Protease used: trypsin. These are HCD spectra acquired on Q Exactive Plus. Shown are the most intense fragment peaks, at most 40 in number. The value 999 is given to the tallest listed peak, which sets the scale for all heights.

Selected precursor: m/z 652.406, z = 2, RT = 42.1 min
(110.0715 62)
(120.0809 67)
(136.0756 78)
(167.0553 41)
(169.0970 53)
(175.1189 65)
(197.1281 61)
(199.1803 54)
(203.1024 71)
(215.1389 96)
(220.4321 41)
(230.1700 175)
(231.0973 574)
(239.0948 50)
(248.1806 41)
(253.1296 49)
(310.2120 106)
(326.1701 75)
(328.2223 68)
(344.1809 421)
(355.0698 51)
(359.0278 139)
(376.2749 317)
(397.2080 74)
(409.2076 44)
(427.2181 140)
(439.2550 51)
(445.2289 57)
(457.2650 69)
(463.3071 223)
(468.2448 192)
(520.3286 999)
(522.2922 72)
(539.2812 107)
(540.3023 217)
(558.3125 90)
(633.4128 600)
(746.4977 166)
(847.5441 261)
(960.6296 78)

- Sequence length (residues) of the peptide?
  Peptide length = 10 residues.

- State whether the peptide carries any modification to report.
  Yes - a TMT 6/10/11-plex tag on K10.

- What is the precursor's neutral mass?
  1302.797 Da [(m/z − 1.00728) × 2].

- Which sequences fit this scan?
  #1 TEIITLIGSK(tmt): firm, 99%

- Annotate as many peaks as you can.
  197.1281 → internal IT-H2O
203.1024 → a2
215.1389 → internal IT
230.1700 → cleaved tag
231.0973 → b2
310.2120 → internal IIT-H2O
326.1701 → b3-H2O
328.2223 → internal IIT
344.1809 → b3
376.2749 → y1
439.2550 → b4-H2O
457.2650 → b4
463.3071 → y2
520.3286 → y3
540.3023 → b5-H2O
558.3125 → b5
633.4128 → y4
746.4977 → y5
847.5441 → y6
960.6296 → y7